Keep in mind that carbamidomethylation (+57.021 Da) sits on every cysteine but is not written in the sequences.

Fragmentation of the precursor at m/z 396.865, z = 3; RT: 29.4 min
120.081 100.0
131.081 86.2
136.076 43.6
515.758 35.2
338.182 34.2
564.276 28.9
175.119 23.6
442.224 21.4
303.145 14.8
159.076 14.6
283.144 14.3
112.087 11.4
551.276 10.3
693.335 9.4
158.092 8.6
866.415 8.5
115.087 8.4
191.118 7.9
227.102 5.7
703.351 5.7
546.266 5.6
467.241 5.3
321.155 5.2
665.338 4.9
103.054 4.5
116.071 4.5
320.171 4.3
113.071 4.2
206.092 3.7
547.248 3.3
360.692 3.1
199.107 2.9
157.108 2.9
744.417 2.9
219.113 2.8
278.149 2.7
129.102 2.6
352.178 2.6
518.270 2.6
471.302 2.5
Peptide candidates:
1. SAFYRPEYR, confident
Molecular formula: C55H77N15O15
Calculated mass: 1187.5724 Da
Intensity explained: 86%
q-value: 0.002
Protein match: Plasma kallikrein (Klkb1, P26262)
Observed mass: 1187.573 Da
Fragment ions:
175.12: y1
338.18: y2
564.28: y4
360.69: y5++
442.22: y6++
515.76: y7++
551.28: y8++
159.08: b2
157.11: y1-H2O
158.09: y1-NH3
320.17: y2-H2O
321.16: y2-NH3
546.27: y4-H2O
547.25: y4-NH3
703.35: y5-NH3
352.18: y5-NH3++
866.42: y6-NH3
131.08: a2
278.15: a3
191.12: int AF-CO
199.11: int PE-CO
219.11: int AF
227.10: int PE
467.24: int FYR
112.09: immonium R-NH3
120.08: immonium F
136.08: immonium Y

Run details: The analysed material came from Mus musculus. Sample conditions: strain: CD1; material: plasma; extract: heparin-bound fraction; health: normal pancreas. Protein digestion was performed with trypsin. Mass spectrometer used: Q Exactive.